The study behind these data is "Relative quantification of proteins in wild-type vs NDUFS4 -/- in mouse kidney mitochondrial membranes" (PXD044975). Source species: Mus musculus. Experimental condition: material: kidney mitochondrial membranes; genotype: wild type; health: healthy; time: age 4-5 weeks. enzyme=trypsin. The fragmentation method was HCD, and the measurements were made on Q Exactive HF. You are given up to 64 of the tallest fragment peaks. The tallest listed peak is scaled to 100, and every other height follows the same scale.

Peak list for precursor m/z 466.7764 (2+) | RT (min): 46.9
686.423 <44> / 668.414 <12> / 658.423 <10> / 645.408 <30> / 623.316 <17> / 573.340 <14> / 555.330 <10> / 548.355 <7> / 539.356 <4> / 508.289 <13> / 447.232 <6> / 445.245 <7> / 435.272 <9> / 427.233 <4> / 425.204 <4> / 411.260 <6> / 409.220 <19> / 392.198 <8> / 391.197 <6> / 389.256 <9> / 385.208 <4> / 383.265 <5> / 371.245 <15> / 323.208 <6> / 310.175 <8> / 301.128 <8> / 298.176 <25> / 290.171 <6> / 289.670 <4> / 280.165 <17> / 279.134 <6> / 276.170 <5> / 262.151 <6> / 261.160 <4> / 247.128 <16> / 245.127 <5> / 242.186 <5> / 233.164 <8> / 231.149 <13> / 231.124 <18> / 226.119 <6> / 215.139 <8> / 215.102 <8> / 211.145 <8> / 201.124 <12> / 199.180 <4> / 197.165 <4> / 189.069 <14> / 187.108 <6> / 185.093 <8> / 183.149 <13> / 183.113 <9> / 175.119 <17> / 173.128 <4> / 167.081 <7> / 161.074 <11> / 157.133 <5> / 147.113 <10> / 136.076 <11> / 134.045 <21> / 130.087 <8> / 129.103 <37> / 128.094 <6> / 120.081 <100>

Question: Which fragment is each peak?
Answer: 120.081 is imm F, 134.045 is y1, 242.186 is b2, 247.128 is y2, 280.165 is PSL-H2O internal, 298.176 is PSL internal, 371.245 is b3-H2O, 389.256 is b3, 411.260 is PSLL internal, 445.245 is LFPS internal, 555.330 is b5-H2O, 573.340 is b5, 668.414 is b6-H2O, 686.423 is b6

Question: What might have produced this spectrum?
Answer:
  KLFPSLLD (confidence 98%)

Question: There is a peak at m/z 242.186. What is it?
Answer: Assignment for m/z 242.186: b2, i.e. the first 2 residues (KL), charge 1+.